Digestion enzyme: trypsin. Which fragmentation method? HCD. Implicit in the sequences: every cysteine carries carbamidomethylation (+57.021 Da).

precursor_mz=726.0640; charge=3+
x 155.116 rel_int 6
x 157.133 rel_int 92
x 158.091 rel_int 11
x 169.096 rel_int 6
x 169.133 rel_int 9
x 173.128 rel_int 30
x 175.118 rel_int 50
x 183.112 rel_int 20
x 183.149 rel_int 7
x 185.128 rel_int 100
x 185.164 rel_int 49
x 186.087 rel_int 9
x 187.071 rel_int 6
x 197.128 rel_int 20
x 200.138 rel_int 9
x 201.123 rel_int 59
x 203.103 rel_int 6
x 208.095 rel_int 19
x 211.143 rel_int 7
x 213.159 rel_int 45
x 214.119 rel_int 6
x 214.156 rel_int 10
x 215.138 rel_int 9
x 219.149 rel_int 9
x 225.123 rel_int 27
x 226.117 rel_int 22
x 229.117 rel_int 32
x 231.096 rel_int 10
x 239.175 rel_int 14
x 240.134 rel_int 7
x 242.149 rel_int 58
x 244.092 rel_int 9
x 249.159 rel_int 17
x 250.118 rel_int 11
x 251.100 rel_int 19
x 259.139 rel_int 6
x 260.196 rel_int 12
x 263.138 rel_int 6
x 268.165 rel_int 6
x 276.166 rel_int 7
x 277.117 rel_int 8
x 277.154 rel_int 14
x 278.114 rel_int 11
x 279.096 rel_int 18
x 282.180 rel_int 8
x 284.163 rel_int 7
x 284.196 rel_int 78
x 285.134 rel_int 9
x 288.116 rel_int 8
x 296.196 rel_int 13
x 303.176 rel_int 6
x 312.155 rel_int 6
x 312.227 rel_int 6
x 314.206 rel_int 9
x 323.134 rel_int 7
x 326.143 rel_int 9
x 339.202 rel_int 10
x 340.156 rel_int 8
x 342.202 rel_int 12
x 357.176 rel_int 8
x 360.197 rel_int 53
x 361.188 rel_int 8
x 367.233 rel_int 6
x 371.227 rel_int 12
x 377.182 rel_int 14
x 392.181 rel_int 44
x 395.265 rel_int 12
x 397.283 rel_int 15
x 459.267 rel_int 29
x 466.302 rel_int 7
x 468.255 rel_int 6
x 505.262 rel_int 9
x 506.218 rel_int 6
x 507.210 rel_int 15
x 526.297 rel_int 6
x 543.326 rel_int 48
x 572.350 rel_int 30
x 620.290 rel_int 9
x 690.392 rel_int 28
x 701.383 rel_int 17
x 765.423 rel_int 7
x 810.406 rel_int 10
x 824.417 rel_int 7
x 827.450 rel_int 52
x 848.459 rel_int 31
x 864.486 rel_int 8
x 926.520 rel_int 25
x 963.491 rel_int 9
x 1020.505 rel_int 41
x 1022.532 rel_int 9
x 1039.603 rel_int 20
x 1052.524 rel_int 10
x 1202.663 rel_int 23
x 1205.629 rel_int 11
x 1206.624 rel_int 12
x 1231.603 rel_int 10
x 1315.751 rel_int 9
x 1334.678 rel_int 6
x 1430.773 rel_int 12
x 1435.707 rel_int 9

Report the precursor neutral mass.
Mass (neutral) 2175.170 Da, computed as (m/z − 1.00728) × 3.

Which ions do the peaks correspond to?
[(158.09, "y1-NH3"), (175.12, "y1"), (214.16, "a2"), (225.12, "b2-NH3"), (242.15, "b2"), (259.14, "y2-NH3"), (268.17, "int(PVA)"), (276.17, "y2"), (342.20, "int(LDL)"), (357.18, "int(QLD)"), (392.18, "int(LDY)"), (505.26, "int(LDYL)"), (507.21, "int(DYLD)"), (526.30, "y5-NH3"), (543.33, "y5"), (690.39, "y6"), (827.45, "y7"), (926.52, "y8"), (1039.60, "y9"), (1202.66, "y10"), (1315.75, "y11"), (1430.77, "y12")]

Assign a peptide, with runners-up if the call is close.
LQLDYLDLYLVHFPVATR (confidence 0.99)

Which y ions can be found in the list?
y1, y2, y5, y6, y7, y8, y9, y10, y11 and y12.